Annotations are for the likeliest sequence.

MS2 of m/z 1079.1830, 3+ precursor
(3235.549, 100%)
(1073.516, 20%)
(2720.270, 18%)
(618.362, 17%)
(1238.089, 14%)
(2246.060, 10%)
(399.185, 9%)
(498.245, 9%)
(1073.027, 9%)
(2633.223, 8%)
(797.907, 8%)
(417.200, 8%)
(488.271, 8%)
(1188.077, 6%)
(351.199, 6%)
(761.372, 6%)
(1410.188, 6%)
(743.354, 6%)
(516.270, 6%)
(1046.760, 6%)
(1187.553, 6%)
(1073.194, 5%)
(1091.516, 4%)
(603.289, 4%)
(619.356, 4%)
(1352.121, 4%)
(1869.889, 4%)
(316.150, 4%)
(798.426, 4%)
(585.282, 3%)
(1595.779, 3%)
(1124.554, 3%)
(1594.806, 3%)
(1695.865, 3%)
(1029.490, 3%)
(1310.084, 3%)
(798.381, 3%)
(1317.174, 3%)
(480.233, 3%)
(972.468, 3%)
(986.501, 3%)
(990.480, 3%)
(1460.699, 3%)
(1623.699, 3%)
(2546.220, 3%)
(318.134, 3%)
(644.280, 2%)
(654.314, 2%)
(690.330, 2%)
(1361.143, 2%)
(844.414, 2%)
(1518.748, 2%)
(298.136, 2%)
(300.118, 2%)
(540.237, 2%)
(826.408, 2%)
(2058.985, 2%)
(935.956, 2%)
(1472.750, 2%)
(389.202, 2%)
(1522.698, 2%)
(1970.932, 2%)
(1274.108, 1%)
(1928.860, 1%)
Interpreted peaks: 351.199 y3; 618.362 y6; 1594.806 y16; 797.907 y16^2+; 1695.865 y17; 1869.889 y19; 1970.932 y20; 1029.490 y21^2+; 1073.027 y22^2+; 2246.060 y23; 1187.553 y24^2+; 1238.089 y25^2+; 2546.220 y26; 2633.223 y27; 2720.270 y28; 1410.188 y29^2+; 1460.699 y30^2+; 316.150 b3; 417.200 b4; 516.270 b5; 603.289 b6; 690.330 b7; 761.372 b8; 990.480 b10; 1091.516 b11; 1352.121 y28-17^2+; 298.136 b3-18; 399.185 b4-18; 585.282 b6-18; 743.354 b8-18; 844.414 b9-18; 972.468 b10-18; 1522.698 b16-18; 389.202 a4; 488.271 a5; 1073.194 parent-18^3+; 1073.516 parent-17^3+; 3235.549 parent
First choice: VTDTVSSATQTSSTSSTPTGAAHNEAQPGIFGK
Match confidence: secure
Matched intensity: 80%
Bonds covered: 16 of 32
Measured neutral mass: 3234.527 Da

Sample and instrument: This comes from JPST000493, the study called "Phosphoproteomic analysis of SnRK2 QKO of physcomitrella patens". The sample: organism: Physcomitrella patens. Digestion was done with trypsin. Measurements were performed with TripleTOF 5600 as the instrument.